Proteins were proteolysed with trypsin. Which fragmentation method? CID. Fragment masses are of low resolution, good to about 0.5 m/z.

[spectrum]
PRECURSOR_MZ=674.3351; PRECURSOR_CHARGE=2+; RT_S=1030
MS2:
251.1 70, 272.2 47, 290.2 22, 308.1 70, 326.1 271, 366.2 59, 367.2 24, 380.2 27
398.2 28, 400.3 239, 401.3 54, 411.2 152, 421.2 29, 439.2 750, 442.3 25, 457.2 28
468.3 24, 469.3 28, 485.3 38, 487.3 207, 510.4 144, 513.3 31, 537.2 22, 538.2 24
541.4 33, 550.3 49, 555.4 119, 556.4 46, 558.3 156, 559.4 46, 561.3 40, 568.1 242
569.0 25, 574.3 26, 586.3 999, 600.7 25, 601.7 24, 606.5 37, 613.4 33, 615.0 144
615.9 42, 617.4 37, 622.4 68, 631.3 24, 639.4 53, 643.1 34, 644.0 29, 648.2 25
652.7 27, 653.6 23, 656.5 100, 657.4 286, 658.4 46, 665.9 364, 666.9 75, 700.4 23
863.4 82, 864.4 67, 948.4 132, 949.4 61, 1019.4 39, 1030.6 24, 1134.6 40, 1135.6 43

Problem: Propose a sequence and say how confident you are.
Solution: NVDGVYNADPRK [99%]

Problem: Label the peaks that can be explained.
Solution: y5 = 586.3 | y10 2+ or y5-H2O = 568.1 | y3 = 400.3 | y9 2+ = 510.4 | b9 = 948.4 | y7 = 863.4 | b9 isotope = 949.4 | y3 isotope = 401.3 | y10 = 1134.6 | y9 = 1019.4 | b5 = 485.3 | a5 = 457.2 | b6 = 648.2 | b5-NH3 = 468.3 | b6-NH3 = 631.3 | y6 = 700.4